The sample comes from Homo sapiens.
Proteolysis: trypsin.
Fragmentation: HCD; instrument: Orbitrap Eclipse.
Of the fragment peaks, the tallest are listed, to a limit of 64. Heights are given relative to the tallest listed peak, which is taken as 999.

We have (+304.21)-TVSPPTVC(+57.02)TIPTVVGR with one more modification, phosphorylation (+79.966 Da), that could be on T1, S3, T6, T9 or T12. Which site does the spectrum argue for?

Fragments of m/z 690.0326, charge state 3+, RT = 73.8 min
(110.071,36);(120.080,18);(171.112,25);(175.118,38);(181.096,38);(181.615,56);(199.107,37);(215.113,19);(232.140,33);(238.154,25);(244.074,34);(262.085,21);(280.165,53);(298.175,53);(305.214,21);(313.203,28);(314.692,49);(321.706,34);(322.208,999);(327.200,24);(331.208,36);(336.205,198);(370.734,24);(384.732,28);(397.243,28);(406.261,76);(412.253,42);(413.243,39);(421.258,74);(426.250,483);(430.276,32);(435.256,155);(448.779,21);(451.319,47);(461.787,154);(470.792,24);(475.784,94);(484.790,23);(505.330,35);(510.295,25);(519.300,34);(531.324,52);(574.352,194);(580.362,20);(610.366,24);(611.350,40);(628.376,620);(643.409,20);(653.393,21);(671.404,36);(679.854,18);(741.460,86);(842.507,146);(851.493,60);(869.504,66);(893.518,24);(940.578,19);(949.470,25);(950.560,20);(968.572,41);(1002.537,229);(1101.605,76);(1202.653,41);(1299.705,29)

There is a fit between b1 at 406.261 and b2 at 505.330 and S3, and none between b1 at 406.261 and b2 at 505.330 and T1. Supporting ion data: y11 at 1202.653 and y12 at 1299.705. Fit: S3, not T6. S3 fits y8 at 842.507, y9 at 1002.537 and y10 at 1101.605; the alternative, T9, fails to. Position of the modification: S3. Written out: (+304.21)-TVS(+79.97)PPTVC(+57.02)TIPTVVGR.

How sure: 0.99
Annotation: 628.38 y6; 1002.54 y9; 574.35 b3-98; 842.51 y8; 741.46 y7; 406.26 b1; 1101.61 y10; 869.50 b6-98; 280.17 int PTV-18; 298.18 int PTV; 531.32 y5; 314.69 y6^2; 1202.65 y11; 968.57 b7-98; 611.35 y6-17; 175.12 y1; 671.40 b4-98; 331.21 y3; 505.33 b2; 232.14 y2; 430.28 y4; 1299.71 y12; 397.24 int PTVV; 949.47 b6-18; 610.37 y6-18; 305.21 cleaved tag; 215.11 y2-17